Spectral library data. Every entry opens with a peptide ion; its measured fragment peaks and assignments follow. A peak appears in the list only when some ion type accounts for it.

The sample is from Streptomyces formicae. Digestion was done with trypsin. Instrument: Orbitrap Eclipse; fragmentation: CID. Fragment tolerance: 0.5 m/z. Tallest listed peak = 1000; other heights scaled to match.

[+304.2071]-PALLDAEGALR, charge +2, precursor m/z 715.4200
416.3=315[y4]  473.3=110[b2]  586.4=242[b3]  616.4=1000[y6]
706.4=313[parent-H2O++]  731.3=119[y7]  814.5=917[b5]  815.4=96[b5 M+1]
844.5=171[y8]  957.5=120[y9]  1014.6=262[b7]  1142.7=104[b9]
1255.7=133[b10]
Confidence: 99%

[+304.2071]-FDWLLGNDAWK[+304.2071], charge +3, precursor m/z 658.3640
451.4=1000[y1]  490.8=84[b5++]  567.0=135[b7-H2O++]  575.8=56[b7++]
624.3=75[b8-H2O++]  633.4=140[b8++]  637.4=537[y2]  638.4=227[y2 M+1]
669.3=165[b9++]  708.5=102[y3]  709.4=50[y3 M+1]  753.3=80[b3]
762.3=591[b10++]  866.5=215[b4]  979.5=113[b5]  1336.7=75[b9]
Confidence: 99%